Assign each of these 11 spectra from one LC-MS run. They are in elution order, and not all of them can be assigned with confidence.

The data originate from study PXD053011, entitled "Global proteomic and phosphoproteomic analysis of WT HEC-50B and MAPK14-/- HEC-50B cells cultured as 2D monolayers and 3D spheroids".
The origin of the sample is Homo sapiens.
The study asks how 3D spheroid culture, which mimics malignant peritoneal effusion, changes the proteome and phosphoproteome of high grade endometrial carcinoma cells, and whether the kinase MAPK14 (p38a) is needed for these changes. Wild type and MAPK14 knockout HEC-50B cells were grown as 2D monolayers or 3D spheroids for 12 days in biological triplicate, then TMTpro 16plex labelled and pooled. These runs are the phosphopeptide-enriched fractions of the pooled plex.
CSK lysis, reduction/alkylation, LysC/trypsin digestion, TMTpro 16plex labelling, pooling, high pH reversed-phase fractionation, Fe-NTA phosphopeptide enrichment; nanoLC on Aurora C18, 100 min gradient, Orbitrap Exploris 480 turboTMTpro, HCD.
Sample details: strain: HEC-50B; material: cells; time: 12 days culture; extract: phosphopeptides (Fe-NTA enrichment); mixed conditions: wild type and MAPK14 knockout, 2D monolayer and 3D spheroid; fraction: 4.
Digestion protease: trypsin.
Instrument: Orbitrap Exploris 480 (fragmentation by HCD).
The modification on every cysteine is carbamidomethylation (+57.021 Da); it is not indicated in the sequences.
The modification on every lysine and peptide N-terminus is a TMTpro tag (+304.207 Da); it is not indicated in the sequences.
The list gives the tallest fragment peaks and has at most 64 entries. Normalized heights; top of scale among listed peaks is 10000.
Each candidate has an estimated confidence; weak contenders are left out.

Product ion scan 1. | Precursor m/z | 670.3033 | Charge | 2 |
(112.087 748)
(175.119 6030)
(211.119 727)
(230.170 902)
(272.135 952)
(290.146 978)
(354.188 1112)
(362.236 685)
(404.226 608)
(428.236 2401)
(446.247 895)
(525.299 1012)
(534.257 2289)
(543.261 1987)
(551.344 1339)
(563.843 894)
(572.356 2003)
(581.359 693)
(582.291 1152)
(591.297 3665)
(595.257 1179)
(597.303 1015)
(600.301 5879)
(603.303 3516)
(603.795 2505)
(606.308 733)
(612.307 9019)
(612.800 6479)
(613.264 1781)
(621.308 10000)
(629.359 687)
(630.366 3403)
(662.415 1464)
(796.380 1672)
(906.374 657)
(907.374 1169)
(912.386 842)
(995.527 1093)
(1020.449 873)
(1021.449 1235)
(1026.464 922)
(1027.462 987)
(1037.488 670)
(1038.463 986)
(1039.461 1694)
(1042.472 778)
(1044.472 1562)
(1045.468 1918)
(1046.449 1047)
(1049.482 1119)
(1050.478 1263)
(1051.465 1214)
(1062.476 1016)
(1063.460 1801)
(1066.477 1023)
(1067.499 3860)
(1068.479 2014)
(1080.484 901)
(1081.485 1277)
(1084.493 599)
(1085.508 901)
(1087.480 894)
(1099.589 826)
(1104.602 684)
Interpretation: GYSS[+79.9663]DRDR, likely or GYS[+79.9663]SDRDR, unlikely
Localization is not certain.
Protein: Probable ATP-dependent RNA helicase DDX5 (DDX5, P17844)
Protein positions: 3-10
What each peak is under the best match: y1 +R at 175.12, y2 +D at 290.15, y3 +R at 446.25, b1 +G at 362.24, b2 +Y at 525.30, y2-H2O at 272.14, y3-H2O at 428.24, y4-H2O at 543.26, b5-H3PO4 at 796.38, b7-H3PO4 at 1067.50, b7-H3PO4++ at 534.26, p-H3PO4++ at 621.31, imm(R-NH3) at 112.09

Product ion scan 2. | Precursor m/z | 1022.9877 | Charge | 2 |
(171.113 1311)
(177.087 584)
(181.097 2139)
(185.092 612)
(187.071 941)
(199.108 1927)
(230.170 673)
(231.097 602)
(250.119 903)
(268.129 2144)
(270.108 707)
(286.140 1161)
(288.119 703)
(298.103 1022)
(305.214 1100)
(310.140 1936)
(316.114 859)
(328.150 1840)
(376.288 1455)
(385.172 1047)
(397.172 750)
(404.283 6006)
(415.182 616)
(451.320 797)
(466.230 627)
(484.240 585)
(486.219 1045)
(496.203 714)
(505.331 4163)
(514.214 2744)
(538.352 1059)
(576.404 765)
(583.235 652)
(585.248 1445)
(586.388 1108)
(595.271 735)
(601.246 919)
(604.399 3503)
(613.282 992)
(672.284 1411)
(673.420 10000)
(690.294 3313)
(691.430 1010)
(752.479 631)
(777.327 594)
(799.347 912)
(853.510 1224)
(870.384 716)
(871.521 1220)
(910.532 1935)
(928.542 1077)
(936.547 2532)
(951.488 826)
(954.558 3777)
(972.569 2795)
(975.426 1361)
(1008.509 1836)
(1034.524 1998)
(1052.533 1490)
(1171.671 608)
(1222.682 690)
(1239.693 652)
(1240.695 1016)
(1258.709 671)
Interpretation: VTVS[+79.9663]PTTPTSPTEGEAS, possible or VTVSPT[+79.9663]TPTSPTEGEAS, unlikely or VTVSPTT[+79.9663]PTSPTEGEAS, unlikely
Localization is not certain.
Protein: Cytoplasmic dynein 1 light intermediate chain 1 (DYNC1LI1, Q9Y6G9)
Protein positions: 507-523
What each peak is under the best match: y2 +AS at 177.09, y7 at 690.29, y8 +S at 777.33, y10 +PT at 975.43, b1 +V at 404.28, b2 +T at 505.33, b3 +V at 604.40, y3-H2O at 288.12, y7-H2O at 672.28, b3-H2O at 586.39, b4-H3PO4 at 673.42, b6-H3PO4 at 871.52, b6-H2O at 951.49, b7-H3PO4 at 972.57, b7-H2O at 1052.53, a1 at 376.29, a3 at 576.40, int(PT-CO) at 171.11, int(PT-H2O) at 181.10, int(SP) at 185.09, int(EG) at 187.07, int(PT) at 199.11, int(TE) at 231.10, int(PTS-H2O) at 268.13, int(PTS) at 286.14, int(EGE-H2O) at 298.10, int(PTE-H2O) at 310.14, int(EGE) at 316.11, int(PTE) at 328.15, int(PTEG) at 385.17, int(SPTE) at 415.18, int(PTSPT) at 484.24, int(PTEGE) at 514.21, int(PTEGEA) at 585.25, int(PTSPTE) at 613.28, intact tag at 305.21

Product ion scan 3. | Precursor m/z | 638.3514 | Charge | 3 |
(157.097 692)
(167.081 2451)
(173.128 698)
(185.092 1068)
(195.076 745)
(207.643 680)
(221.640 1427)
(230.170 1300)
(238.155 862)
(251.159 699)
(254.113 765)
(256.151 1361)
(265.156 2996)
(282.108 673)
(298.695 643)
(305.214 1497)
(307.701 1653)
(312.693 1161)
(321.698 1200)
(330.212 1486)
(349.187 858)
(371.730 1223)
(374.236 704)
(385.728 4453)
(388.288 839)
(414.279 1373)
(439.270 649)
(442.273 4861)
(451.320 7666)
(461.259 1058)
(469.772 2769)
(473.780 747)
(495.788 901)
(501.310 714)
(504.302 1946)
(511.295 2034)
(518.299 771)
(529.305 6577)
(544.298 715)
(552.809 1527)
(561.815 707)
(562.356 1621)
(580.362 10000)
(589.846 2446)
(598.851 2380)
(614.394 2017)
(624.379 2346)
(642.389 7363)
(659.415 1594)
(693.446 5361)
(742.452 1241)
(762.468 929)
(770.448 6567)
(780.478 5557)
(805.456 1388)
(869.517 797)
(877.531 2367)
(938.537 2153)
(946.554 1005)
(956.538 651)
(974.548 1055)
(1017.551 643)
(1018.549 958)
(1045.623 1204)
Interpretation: HSLQVS[+79.9663]PSLEK, confident
Cleavages seen: 10 of 10
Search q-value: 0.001
Protein: Kinesin-like protein KIF20A (KIF20A, O95235)
Protein positions: 527-537
What each peak is: y1 +K at 451.32, y2 +E at 580.36, y3 +L at 693.45, y4 +S at 780.48, y5 +P at 877.53, y5++ at 439.27, b1 +H at 442.27, b1++ at 221.64, b2 +S at 529.31, b2++ at 265.16, b3 +L at 642.39, b3++ at 321.70, b4 +Q at 770.45, b4++ at 385.73, b5 +V at 869.52, y2-H2O at 562.36, y4-H2O at 762.47, y6-H3PO4 at 946.55, y6-H3PO4++ at 473.78, y7-H3PO4 at 1045.62, b2-H2O at 511.30, b2-H2O++ at 256.15, b3-H2O at 624.38, b3-H2O++ at 312.69, b6-H3PO4 at 938.54, b6-H3PO4++ at 469.77, b7-H3PO4++ at 518.30, b8-H3PO4++ at 561.82, a1 at 414.28, a2 at 501.31, a3 at 614.39, a4 at 742.45, int(PS-CO) at 157.10, int(PS-H2O) at 167.08, int(PS) at 185.09, intact tag at 305.21

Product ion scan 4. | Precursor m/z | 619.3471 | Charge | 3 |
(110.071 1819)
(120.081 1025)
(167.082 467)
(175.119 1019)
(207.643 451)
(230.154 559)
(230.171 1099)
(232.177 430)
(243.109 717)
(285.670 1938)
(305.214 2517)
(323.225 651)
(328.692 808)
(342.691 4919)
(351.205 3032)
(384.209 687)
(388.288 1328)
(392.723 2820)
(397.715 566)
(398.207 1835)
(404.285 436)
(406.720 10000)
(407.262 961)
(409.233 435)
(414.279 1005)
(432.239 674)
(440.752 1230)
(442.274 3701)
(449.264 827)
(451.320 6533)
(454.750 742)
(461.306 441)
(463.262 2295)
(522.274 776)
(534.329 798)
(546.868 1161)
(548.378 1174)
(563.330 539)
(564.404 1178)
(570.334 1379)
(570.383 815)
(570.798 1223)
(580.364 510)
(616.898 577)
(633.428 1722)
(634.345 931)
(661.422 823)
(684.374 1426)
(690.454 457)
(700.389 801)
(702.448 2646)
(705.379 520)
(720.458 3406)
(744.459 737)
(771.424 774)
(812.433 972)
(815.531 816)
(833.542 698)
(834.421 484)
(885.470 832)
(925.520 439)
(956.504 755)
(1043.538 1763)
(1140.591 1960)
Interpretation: HQNQLLSS[+79.9663]LK, probable or HQNQLLS[+79.9663]SLK, unlikely
Localization is not certain.
Cleavages seen: 7 of 9
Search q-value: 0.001
Protein: mRNA decay activator protein ZFP36L1 (ZFP36L1, Q07352)
Protein positions: 63-72
What each peak is under the best match: y1 +K at 451.32, y2 +L at 564.40, b1 +H at 442.27, b2 +Q at 570.33, b2++ at 285.67, b3 +N at 684.37, b3++ at 342.69, b4 +Q at 812.43, b4++ at 406.72, b5 +L at 925.52, b5++ at 463.26, y3-H3PO4 at 633.43, y4-H3PO4 at 720.46, y5-H3PO4 at 833.54, b4-H2O++ at 397.72, b4-NH3++ at 398.21, b5-NH3++ at 454.75, a1 at 414.28, int(QN) at 243.11, imm(H) at 110.07, intact tag at 305.21

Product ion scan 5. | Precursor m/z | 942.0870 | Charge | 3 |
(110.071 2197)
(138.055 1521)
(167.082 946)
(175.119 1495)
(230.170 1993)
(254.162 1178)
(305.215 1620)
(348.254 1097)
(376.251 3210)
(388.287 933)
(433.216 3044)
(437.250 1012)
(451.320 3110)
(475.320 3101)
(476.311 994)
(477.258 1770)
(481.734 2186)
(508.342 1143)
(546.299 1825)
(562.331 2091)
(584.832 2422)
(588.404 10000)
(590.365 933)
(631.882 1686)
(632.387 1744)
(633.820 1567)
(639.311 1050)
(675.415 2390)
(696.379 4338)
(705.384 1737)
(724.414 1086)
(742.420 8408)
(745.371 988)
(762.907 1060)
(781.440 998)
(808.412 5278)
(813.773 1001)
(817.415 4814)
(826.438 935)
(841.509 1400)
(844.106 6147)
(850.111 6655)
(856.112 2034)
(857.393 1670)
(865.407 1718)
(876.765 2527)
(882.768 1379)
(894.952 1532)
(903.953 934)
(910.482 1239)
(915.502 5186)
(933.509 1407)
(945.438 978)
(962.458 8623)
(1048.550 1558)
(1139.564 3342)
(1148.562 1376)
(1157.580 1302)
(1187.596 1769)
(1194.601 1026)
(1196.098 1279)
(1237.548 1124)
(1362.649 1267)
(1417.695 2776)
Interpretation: AWLGGGS[+79.9663]PRPGS[+79.9663]PACS[+79.9663]PVLGSGGR, probable
Cleavages seen: 9 of 23
Protein: Diacylglycerol kinase theta (DGKQ, P52824)
Protein positions: 11-34
What each peak is: y1 +R at 175.12, y5 at 433.22, y6 +L at 546.30, y8 +PV at 742.42, y12 at 1237.55, b1 +A at 376.25, b2 +W at 562.33, b3 +L at 675.42, b9++ at 633.82, y8-H2O at 724.41, y12-H3PO4 at 1139.56, y17-H3PO4++ at 857.39, b7-H3PO4 at 915.50, b9-H3PO4++ at 584.83, b12-H3PO4++ at 745.37, a1 at 348.25, intact tag at 305.22

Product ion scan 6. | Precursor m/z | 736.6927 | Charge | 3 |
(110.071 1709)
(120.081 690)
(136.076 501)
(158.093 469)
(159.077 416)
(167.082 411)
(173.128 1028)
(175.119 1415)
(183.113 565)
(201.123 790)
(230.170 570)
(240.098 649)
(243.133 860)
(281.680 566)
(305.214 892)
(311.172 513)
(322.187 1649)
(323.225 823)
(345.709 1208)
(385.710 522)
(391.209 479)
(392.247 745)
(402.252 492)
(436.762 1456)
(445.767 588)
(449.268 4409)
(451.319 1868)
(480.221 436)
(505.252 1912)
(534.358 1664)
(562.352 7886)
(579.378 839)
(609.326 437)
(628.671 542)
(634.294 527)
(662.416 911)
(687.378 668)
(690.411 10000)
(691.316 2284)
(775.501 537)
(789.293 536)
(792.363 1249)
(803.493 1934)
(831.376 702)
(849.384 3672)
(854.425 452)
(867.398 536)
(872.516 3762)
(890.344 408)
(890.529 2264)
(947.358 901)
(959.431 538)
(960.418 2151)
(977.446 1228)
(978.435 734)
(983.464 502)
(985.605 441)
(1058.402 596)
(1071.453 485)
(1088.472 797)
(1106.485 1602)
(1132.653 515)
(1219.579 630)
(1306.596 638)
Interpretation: SGLQLSLEQGTGENS[+79.9663]FR as its M+1 isotope, confident
Cleavages seen: 12 of 16
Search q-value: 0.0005
Protein: Nuclear autoantigen Sp-100 (SP100, P23497)
Protein positions: 166-182
What each peak is: y1 +R at 175.12, y2 +F at 322.19, y6 at 789.29, y7 +T at 890.34, y8 +G at 947.36, b1 +S at 392.25, b2 +G at 449.27, b3 +L at 562.35, b4 +Q at 690.41, b5 +L at 803.49, b6 +S at 890.53, b8 +LE at 1132.65, y1-NH3 at 158.09, y3-H3PO4 at 391.21, y4-H3PO4 at 505.25, y5-H3PO4 at 634.29, y6-H3PO4 at 691.32, y7-H3PO4 at 792.36, y8-H3PO4 at 849.38, y9-H3PO4 at 977.45, y9-NH3 at 1058.40, y10-H3PO4 at 1106.49, y11-H3PO4 at 1219.58, y12-H3PO4 at 1306.60, b6-H2O at 872.52, b7-H2O at 985.61, a3 at 534.36, a4 at 662.42, a5 at 775.50, int(GT) at 159.08, int(LS-CO) at 173.13, int(LS-H2O) at 183.11, int(LS) at 201.12, int(LE) at 243.13, imm(F) at 120.08, intact tag at 305.21

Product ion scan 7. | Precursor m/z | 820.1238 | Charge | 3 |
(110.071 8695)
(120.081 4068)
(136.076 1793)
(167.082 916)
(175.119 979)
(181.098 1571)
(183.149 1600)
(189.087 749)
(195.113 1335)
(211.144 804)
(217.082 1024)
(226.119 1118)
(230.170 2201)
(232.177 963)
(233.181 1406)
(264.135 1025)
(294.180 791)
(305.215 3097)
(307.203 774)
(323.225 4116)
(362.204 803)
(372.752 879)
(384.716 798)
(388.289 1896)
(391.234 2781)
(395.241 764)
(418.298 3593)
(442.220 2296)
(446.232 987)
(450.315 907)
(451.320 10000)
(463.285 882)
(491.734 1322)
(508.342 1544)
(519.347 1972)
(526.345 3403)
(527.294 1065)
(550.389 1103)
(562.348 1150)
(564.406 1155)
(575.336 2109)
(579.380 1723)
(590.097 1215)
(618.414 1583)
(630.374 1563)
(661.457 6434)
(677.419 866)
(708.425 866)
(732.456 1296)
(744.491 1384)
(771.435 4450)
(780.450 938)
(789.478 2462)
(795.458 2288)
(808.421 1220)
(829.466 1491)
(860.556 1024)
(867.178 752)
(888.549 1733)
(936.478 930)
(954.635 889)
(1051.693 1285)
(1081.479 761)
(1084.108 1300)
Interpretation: LTVNGVCASTPPLT[+79.9663]PIK as its M+2 isotope, confident
Cleavages seen: 10 of 16
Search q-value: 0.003
Protein: ERBB receptor feedback inhibitor 1 (ERRFI1, Q9UJM3)
Protein positions: 118-134
What each peak is: y1 +K at 451.32, y2 +I at 564.41, y3 +P at 661.46, y7++ at 575.34, b1 +L at 418.30, b2 +T at 519.35, b3 +V at 618.41, b4 +N at 732.46, b5 +G at 789.48, b6 +V at 888.55, y4-H3PO4 at 744.49, y4-H3PO4++ at 372.75, y6-H3PO4 at 954.64, y7-H3PO4 at 1051.69, y7-H3PO4++ at 526.35, a6 at 860.56, intact tag at 305.22

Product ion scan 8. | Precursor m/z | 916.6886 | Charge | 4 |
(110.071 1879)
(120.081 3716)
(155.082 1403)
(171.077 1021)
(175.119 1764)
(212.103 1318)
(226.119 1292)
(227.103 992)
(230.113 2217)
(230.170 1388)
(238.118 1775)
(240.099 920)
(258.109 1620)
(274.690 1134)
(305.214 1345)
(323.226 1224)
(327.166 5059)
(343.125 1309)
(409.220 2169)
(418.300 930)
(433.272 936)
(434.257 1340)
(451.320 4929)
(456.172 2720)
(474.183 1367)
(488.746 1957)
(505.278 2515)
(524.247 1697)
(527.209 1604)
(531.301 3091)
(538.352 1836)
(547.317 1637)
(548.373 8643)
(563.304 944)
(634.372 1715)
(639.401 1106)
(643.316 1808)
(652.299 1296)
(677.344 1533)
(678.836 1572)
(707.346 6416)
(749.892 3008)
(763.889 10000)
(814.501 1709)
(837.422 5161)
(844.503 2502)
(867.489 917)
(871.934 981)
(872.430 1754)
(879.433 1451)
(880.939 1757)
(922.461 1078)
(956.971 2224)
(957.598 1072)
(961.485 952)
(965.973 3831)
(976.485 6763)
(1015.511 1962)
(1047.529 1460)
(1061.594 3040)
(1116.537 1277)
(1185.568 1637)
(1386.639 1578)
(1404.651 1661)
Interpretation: QNPTVGSHCAGLFSTSVLGGSSS[+79.9663]APNLQDYAR as its M+1 isotope, unlikely or QNPTVGSHCAGLFS[+79.9663]TSVLGGSSSAPNLQDYAR as its M+1 isotope, unlikely or QNPTVGSHCAGLFST[+79.9663]SVLGGSSSAPNLQDYAR as its M+1 isotope, unlikely or QNPTVGSHCAGLFSTS[+79.9663]VLGGSSSAPNLQDYAR as its M+1 isotope, unlikely
Localization is not certain.
Protein: Inositol hexakisphosphate and diphosphoinositol-pentakisphosphate kinase 2 (PPIP5K2, O43314)
Protein positions: 1052-1083
What each peak is under the best match: y1 +R at 175.12, y3 +YA at 409.22, y4 +D at 524.25, y5 +Q at 652.30, y7 +NL at 879.43, y8 +P at 976.49, y8++ at 488.75, y9 +A at 1047.53, b1 +Q at 433.27, b2 +N at 547.32, b8++ at 563.30, b9++ +C at 643.32, b10++ +A at 678.84, b11++ +G at 707.35, b12++ +L at 763.89, b13++ +F at 837.42, b14++ +S at 880.94, y10-H3PO4 at 1116.54, y14-H3PO4 at 1404.65, b14-H2O++ at 871.93, b14-NH3++ at 872.43, b15-H2O++ at 922.46, b16-H2O++ at 965.97, b17-H2O++ at 1015.51, int(NP) at 212.10, imm(H) at 110.07, imm(F) at 120.08, intact tag at 305.21

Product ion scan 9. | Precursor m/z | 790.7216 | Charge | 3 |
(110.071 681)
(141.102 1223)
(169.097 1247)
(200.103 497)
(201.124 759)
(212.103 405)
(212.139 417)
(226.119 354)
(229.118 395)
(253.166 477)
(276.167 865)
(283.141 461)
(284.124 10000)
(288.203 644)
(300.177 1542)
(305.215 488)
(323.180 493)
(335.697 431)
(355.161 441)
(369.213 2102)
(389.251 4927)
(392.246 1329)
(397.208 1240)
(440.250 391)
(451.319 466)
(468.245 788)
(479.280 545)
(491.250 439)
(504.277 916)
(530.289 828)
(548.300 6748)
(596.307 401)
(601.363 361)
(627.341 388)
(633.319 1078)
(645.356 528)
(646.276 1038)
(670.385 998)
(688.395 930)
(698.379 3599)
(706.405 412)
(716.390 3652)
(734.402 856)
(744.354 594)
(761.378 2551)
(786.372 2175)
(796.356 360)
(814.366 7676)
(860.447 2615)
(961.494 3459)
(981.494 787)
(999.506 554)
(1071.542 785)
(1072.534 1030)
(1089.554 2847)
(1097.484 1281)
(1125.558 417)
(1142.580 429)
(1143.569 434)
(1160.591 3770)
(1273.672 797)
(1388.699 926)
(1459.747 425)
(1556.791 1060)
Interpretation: SSS[+79.9663]PAPADIAQTVQEDLRT, confident
Cleavages seen: 16 of 18
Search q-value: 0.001
Protein: Ras GTPase-activating protein-binding protein 1 (G3BP1, Q13283)
Protein positions: 230-248
What each peak is: y2 +RT at 276.17, y3 +L at 389.25, y4 +D at 504.28, y5 +E at 633.32, y6 +Q at 761.38, y7 +V at 860.45, y8 +T at 961.49, y9 +Q at 1089.55, y10 +A at 1160.59, y11 +I at 1273.67, y12 +D at 1388.70, y13 +A at 1459.75, y14 +P at 1556.79, b1 +S at 392.25, b2 +S at 479.28, b3 +S[+79.9663] at 646.28, b5 +PA at 814.37, b8 +PAD at 1097.48, y6-NH3 at 744.35, y9-H2O at 1071.54, y9-NH3 at 1072.53, y10-H2O at 1142.58, y10-NH3 at 1143.57, b3-H3PO4 at 548.30, b4-H3PO4 at 645.36, b5-H3PO4 at 716.39, b5-H2O at 796.36, b8-H3PO4 at 999.51, a5 at 786.37, int(PA-CO) at 141.10, int(PA) at 169.10, int(AQ) at 200.10, int(TV) at 201.12, int(DI) at 229.12, int(PAD) at 284.12, int(APAD) at 355.16, int(PADI) at 397.21, int(PADIA) at 468.25, int(PADIAQ) at 596.31, intact tag at 305.22

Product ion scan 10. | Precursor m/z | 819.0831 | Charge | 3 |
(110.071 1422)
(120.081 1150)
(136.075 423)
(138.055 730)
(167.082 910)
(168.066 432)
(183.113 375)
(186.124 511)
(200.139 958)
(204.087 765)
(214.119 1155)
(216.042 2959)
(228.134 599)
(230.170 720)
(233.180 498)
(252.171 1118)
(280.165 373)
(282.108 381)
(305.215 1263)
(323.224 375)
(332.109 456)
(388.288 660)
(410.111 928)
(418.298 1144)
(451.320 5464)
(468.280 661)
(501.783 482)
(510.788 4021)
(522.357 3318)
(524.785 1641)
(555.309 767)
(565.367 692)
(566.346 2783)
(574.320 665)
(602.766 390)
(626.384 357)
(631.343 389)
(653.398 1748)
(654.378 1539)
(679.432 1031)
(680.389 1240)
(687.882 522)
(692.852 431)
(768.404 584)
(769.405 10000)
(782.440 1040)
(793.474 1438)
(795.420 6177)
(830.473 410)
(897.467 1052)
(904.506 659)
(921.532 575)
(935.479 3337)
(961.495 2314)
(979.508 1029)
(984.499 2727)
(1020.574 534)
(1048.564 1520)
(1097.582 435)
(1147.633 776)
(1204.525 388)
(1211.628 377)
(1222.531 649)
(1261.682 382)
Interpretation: LFDDPSY[+79.9663]VNVQNLDK, probable or LFDDPS[+79.9663]YVNVQNLDK, unlikely
Localization is not certain.
Cleavages seen: 11 of 14
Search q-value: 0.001
Protein: SHC-transforming protein 1 (SHC1, P29353)
Protein positions: 421-435
What each peak is under the best match: y1 +K at 451.32, y2 +D at 566.35, y3 +L at 679.43, y4 +N at 793.47, y5 +Q at 921.53, b1 +L at 418.30, b2 +F at 565.37, b3 +D at 680.39, b4 +D at 795.42, b6 +PS at 979.51, b7 +Y[+79.9663] at 1222.53, y5-NH3 at 904.51, b6-H2O at 961.50, b7-H2O at 1204.53, imm(F) at 120.08, imm(Y) at 136.08, imm(Y(ph)) at 216.04, intact tag at 305.22

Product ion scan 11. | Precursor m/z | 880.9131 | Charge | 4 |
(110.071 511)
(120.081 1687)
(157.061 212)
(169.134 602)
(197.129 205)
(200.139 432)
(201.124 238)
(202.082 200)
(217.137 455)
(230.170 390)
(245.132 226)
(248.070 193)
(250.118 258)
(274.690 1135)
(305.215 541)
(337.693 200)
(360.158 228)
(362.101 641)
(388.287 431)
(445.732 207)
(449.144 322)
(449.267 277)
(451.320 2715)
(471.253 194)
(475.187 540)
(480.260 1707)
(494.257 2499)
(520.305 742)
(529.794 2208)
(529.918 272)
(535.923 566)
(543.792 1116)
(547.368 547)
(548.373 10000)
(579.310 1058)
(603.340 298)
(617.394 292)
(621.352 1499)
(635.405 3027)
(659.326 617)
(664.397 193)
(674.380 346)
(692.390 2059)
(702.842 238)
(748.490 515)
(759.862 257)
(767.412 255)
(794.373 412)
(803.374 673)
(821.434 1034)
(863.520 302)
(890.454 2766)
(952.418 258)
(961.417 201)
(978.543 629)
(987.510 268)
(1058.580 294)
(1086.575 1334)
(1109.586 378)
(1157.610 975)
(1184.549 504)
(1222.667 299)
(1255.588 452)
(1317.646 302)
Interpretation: GSATAES[+79.9663]PVACSNSCSSFILMDDLSPK as its M+1 isotope, confident
Cleavages seen: 15 of 26
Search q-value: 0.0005
Protein: PABIR family member 2 (PABIR2, Q7Z309)
Protein positions: 221-247
What each peak is: y1 +K at 451.32, y2 +P at 548.37, y2++ at 274.69, y3 +S at 635.41, y4 +L at 748.49, y5 +D at 863.52, y6 +D at 978.54, y7 +M at 1109.59, y8 +L at 1222.67, b2 +GS at 449.27, b3 +A at 520.31, b4 +T at 621.35, b5 +A at 692.39, b6 +E at 821.43, b9 +S[+79.9663]PV at 1184.55, b10 +A at 1255.59, y3-H2O at 617.39, b4-H2O at 603.34, b5-H2O at 674.38, b7-H3PO4 at 890.45, b8-H3PO4 at 987.51, b9-H3PO4 at 1086.58, b10-H3PO4 at 1157.61, b11-H3PO4 at 1317.65, a5 at 664.40, int(PV-CO) at 169.13, int(PV) at 197.13, int(LS) at 201.12, int(SN) at 202.08, int(LM-CO) at 217.14, int(LM) at 245.13, int(CS) at 248.07, int(LMD) at 360.16, int(MDD) at 362.10, int(CSNS) at 449.14, int(LMDD) at 475.19, imm(F) at 120.08, intact tag at 305.22